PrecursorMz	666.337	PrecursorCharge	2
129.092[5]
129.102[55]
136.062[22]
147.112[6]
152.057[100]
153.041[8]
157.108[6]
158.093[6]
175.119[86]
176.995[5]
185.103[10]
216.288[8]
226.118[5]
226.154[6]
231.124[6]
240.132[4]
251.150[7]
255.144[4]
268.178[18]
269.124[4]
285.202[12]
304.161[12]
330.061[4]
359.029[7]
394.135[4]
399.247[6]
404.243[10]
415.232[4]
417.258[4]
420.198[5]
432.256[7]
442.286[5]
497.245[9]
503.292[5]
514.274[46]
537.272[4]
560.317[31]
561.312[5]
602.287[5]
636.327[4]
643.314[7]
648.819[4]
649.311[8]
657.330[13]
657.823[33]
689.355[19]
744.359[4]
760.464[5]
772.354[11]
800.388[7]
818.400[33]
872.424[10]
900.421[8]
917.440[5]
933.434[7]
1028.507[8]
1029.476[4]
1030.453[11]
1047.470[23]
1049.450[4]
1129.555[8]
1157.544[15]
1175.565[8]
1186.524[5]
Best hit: KRNDEEGAKER
Est. probability: 0.99
Formula: C52H90N20O21
Share of listed intensity explained: 57%
Cleavages seen: 10 of 10
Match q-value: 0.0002
Identified fragments: 175.119 (y1), 304.161 (y2), 432.256 (y3), 503.292 (y4), 560.317 (y5), 689.355 (y6), 818.400 (y7), 933.434 (y8), 1047.470 (y9), 602.287 (y10(2+)), 285.202 (b2), 399.247 (b3), 514.274 (b4), 643.314 (b5), 772.354 (b6), 900.421 (b8), 1028.507 (b9), 1157.544 (b10), 157.108 (y1-18), 158.093 (y1-17), 415.232 (y3-17), 800.388 (y7-18), 1030.453 (y9-17), 268.178 (b2-17), 497.245 (b4-17), 744.359 (a6), 872.424 (a8), 1129.555 (a10), 657.330 (prec-18(2+)), 657.823 (prec-17(2+))

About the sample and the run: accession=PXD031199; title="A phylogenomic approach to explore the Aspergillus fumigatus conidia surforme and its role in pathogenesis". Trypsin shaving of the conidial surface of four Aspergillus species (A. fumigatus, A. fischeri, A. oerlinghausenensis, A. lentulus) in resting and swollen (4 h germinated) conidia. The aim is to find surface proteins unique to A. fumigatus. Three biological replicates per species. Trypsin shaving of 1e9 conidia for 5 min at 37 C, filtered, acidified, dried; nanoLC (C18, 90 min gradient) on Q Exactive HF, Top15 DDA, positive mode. Conditions of this sample: material: conidial surface peptides (trypsin shaving); medium: potato dextrose agar. The digesting enzyme was trypsin. Data were collected on Q Exactive HF.